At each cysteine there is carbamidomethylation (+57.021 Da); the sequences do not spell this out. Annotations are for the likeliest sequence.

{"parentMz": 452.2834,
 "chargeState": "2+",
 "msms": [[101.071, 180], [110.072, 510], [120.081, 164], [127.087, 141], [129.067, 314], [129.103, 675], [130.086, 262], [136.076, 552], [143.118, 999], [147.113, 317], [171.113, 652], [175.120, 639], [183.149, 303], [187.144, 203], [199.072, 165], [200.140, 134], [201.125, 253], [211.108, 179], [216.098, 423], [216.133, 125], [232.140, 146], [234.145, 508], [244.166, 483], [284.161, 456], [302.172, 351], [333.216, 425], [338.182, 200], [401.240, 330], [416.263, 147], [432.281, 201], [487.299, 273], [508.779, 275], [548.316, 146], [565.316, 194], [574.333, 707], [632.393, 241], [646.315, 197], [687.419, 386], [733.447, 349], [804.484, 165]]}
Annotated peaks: y1 (147.11), y2 (234.15), y3 (333.22), y4 (432.28), y6 (632.39), y7 (733.45), y8 (804.48), b2 (171.11), y1-H2O (129.10), y1-NH3 (130.09), y2-H2O (216.13), a2 (143.12), a3 (244.17), int(TSL-H2O) (284.16), int(TSL) (302.17), int(TSLV) (401.24)
Leading candidate: VATSLVVSK [very likely]
Modifications: none; Calculated mass: 902.5437 Da; Matched intensity: 49%; Bond coverage: 7 of 8; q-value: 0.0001; Species: Neurospora crassa

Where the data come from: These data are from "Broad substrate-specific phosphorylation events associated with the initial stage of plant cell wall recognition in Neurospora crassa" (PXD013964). Sample species: Neurospora crassa. Recorded for this sample: strain: FGSC 2489; genotype: wild type; medium: Vogel's salts, pre-grown on 2% sucrose; treatment: D-xylose; dose: 2 mM; time: 2 minute. Digest: trypsin. Measured on Q Exactive.